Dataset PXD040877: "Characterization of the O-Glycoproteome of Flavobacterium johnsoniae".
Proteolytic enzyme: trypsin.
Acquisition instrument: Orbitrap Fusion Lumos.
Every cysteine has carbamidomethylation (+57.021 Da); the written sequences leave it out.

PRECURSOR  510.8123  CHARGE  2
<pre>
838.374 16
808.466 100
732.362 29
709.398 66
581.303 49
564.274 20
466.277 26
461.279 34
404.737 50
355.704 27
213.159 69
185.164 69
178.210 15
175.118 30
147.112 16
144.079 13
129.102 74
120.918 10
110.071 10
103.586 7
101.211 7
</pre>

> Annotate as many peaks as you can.
y(1) 175.118, y(3) 466.277, y(4) 581.303, y(5) 709.398, y(6) 808.466, y(6)^2 404.737, y(7)^2 461.279, b(2) 213.159, y(4)-NH3 564.274, a(2) 185.164

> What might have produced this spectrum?
VLVKDYKR (confidence 99%)

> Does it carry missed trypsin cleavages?
Cleavage was missed after K4 and K7, for a total of 2.